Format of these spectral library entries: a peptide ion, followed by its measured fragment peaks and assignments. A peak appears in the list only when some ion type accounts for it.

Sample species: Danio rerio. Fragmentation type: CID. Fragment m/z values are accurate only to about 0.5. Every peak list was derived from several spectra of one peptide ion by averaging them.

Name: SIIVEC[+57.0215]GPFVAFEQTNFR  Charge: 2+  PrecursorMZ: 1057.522
    1012.6,100 [y8]
    1013.4,54 [y8 13C]
    941.4,51 [y7]
    794.4,37 [y6]
    1102.6,32 [b10]
    1412.6,28 [y12]
    942.4,28 [y7 13C]
    1355.8,26 [y11]
    901.0,24 [y15^2]
    665.4,23 [y5]
    1413.6,22 [y12 13C]
    1356.8,20 [y11 13C]
    1572.8,20 [y13]
    1084.6,20 [b10-H2O]
    1103.6,19 [b10 13C]
    537.2,18 [y4]
    795.4,18 [y6 13C]
    1111.6,18 [y9]
    1573.8,17 [y13 13C]
    1173.6,16 [b11]
    1320.6,15 [b12]
    1112.6,14 [y9 13C]
    1085.6,14 [b10-H2O 13C]
    1701.8,14 [y14]
    1174.6,13 [b11 13C]
    985.4,13 [b9-H2O]
    851.4,13 [y14^2]
    1449.6,12 [b13]
    666.4,12 [y5 13C]
    1155.6,12 [b11-H2O]
    787.0,11 [y13^2]
    1577.8,11 [b14]
    1321.6,11 [b12 13C]
    741.4,11 [b7-H2O]
    524.2,11 [b5-H2O]
    759.4,11 [b7]
    1702.8,10 [y14 13C]
    436.2,10 [y3]
    1003.4,10 [b9]
Match confidence: very strong, 99%